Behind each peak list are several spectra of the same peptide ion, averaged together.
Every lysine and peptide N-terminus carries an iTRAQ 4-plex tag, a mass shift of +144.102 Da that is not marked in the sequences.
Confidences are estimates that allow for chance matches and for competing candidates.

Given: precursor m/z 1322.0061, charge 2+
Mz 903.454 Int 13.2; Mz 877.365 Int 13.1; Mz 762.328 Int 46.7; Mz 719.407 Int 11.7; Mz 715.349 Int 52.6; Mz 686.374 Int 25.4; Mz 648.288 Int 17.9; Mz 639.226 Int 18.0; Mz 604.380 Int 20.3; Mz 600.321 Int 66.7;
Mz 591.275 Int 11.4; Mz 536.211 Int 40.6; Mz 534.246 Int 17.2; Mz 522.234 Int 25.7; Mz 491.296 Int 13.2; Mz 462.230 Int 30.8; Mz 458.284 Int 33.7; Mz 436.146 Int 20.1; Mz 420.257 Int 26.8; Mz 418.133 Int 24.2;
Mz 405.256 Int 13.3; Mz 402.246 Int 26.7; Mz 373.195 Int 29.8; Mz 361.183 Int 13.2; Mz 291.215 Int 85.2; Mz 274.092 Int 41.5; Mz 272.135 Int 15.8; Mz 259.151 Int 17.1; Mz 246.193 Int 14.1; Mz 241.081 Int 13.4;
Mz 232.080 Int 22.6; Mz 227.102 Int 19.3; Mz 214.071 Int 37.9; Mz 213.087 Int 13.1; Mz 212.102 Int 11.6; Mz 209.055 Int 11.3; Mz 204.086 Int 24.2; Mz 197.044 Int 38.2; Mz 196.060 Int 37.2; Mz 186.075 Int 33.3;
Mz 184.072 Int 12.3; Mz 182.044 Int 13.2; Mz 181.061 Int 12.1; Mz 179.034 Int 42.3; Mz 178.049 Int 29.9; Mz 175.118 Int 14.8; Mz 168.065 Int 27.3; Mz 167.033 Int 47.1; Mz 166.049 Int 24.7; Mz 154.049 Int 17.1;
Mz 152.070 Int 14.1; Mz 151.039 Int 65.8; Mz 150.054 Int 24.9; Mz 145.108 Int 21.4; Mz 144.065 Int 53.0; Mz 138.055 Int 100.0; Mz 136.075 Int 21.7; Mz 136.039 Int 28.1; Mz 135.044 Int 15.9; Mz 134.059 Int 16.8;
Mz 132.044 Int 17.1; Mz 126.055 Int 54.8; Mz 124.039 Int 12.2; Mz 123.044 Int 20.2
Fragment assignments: 175.118 [y1], 534.246 [y4], 648.288 [y5], 762.328 [y6], 877.365 [y7], 259.151 [b1], 373.195 [b2], 600.321 [b4], 715.349 [b5], 272.135 [y2-NH3], 458.284 [a3], 145.108 [cleaved tag]
Leading candidate: NNLNDS[Phospho]FDS[Phospho]LNNNDNNNMNR
Confidence: 0.90
Elemental formula: C94[13C]3H153N34[15N]O46P2S
Calculated monoisotopic mass: 2641.9976 Da
Bond coverage: 9 of 19
Order not fixed by the main ion series: L3-N4, S6-N13, N17-N19

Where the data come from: Sample: Plasmodium falciparum. For these spectra the fragmentation method was HCD.